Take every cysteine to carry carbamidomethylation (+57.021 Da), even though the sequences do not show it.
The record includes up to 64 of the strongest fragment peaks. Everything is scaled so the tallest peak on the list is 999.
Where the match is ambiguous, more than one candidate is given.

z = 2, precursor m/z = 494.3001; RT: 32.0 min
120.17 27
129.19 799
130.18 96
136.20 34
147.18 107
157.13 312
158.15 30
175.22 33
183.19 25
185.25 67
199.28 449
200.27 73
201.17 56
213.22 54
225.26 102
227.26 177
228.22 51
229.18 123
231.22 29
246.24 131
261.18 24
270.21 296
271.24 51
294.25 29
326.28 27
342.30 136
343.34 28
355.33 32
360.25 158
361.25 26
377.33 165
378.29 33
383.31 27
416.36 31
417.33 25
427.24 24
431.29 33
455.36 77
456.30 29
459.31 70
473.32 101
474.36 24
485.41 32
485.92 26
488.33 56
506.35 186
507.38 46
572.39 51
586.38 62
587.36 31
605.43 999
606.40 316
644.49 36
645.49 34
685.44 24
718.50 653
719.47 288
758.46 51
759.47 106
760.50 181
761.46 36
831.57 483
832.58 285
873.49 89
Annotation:
* 129.19 = a(2)+
* 147.18 = y(1)+
* 157.13 = b(2)+
* 229.18 = y(2)-NH3+
* 246.24 = y(2)+
* 270.21 = b(3)+
* 355.33 = a(4)+
* 377.33 = y(3)+
* 378.29 = y(3)+ isotope
* 383.31 = b(4)+
* 416.36 = y(7)++
* 485.41 = parent-H2O++
* 488.33 = y(4)-H2O+
* 506.35 = y(4)+
* 507.38 = y(4)+ isotope
* 605.43 = y(5)+
* 606.40 = y(5)+ isotope
* 718.50 = y(6)+
* 719.47 = y(6)+ isotope
* 831.57 = y(7)+
* 832.58 = y(7)+ isotope
Proposed peptides:
* GVLIVEMVK (prob. 99%)
Formula: C45H82N10O12S
Precursor error: +2.2 ppm
Protein's organism: Nitrosopumilus maritimus
Stretches of unproven order: G1-V2

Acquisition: The biological source of the sample is Nitrosopumilus maritimus SCM1. Conditions of this sample: strain: SCM1; material: whole cells; medium: trace metal clean medium with 1 mM ammonia. Enzyme used for proteolysis: trypsin. The instrument in this experiment was Orbitrap Fusion. The fragment scans are low resolution (about ±0.5 m/z).